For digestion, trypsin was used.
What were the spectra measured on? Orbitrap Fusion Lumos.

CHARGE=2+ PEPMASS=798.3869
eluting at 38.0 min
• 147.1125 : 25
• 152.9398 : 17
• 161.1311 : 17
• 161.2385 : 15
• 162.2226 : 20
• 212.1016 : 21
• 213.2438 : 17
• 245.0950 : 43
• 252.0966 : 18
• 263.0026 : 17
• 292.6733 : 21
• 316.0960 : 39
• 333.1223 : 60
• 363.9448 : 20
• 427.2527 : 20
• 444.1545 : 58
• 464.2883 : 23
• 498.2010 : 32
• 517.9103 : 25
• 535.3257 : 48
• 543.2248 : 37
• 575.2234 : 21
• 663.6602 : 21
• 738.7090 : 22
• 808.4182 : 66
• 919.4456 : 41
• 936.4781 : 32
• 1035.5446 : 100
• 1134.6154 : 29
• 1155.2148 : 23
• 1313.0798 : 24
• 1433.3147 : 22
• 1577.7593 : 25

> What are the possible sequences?
EGM(ox)QVVQGTDAGFIK
Assignment confidence: 99%

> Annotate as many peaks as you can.
- y10, 1035.5446
- y8, 808.4182
- int GM(ox)Q, 333.1223
- b4-H2O, 444.1545
- y5, 535.3257
- y9-NH3, 919.4456
- b3-H2O, 316.0960
- b5-H2O, 543.2248
- y9, 936.4781
- y11, 1134.6154
- y1, 147.1125
- y4, 464.2883

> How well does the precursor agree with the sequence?
Calc. m/z 798.3903, error -4.3 ppm.

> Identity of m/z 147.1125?
m/z 147.1125 represents y1, namely the last residue (K), charge 1+.

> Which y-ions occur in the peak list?
y1, y4, y5, y8, y9, y10 and y11.

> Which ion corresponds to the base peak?
The annotation at m/z 1035.5446 is y10, which stands for the last 10 residues (VQGTDAGFIK), charge 1+.